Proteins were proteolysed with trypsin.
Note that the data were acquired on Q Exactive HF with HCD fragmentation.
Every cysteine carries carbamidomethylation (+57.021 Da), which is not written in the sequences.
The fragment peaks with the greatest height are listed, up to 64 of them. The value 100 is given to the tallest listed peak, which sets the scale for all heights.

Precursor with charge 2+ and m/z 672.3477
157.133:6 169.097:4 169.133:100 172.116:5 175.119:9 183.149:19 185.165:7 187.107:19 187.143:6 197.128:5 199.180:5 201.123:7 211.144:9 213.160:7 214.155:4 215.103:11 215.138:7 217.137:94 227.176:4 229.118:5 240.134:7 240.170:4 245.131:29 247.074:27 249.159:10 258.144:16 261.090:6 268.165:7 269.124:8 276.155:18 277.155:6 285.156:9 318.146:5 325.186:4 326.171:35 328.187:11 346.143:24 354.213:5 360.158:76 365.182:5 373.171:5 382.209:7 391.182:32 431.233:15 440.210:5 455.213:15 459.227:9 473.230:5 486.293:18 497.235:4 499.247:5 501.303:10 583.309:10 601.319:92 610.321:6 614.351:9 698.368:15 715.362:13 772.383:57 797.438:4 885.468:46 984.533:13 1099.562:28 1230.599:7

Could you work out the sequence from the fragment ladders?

From precursor m/z 672.3477 and charge 2+, the neutral mass comes to 1342.681 Da.

Stepping through the y ions from the C-terminus, beginning from water plus a proton (19.018):
y2 276.155: +257.137 = a gap that could be E + K, or R + T
y3 391.182: +115.027 = D
y5 601.319: +210.137 = a gap that could be L/I + P
y6 715.362: +114.043 = N
y7 772.383: +57.021 = G
y8 885.468: +113.085 = L/I
y9 984.533: +99.065 = V
y10 1099.562: +115.029 = D
y11 1230.599: +131.037 = M
From the final y ion to the full peptide (MH+): 113.09 = L/I

Series: b; read from: N-terminus; start: a proton (1.007):
b2 245.131: +244.124 = a gap that could be F + P, or L/I + M
b3 360.158: +115.027 = D
b4 459.227: +99.069 = V

Together the steps give LMDVLGN<gap 210.137>D<gap 257.137>, with each open stretch written as its mass. Read L as L or I.

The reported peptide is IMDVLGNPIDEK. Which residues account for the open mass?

210.137 = PI (calculated 210.137)
257.137 = EK (calculated 257.138)
Whole peptide: calculated 1342.680 Da, measured 1342.681.

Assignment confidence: near certain, 99%
Peak identities:
y2: 276.155
y3: 391.182
y5: 601.319
y6: 715.362
y7: 772.383
y8: 885.468
y9: 984.533
y10: 1099.562
y11: 1230.599
b2: 245.131
b3: 360.158
b4: 459.227
y2-H2O: 258.144
y3-H2O: 373.171
y5-H2O: 583.309
a2: 217.137
a4: 431.233
internal PI-CO: 183.149
internal VL-CO: 185.165
internal DV-CO: 187.107
internal ID-CO: 201.123
internal PI: 211.144
internal VL: 213.160
internal DV: 215.103
internal ID: 229.118
internal MD: 247.074
internal GNP: 269.124
internal LGN: 285.156
internal NPI: 325.186
internal PID: 326.171
internal DVL: 328.187
internal MDV: 346.143
internal LGNP: 382.209
internal NPID: 440.210
internal PIDE: 455.213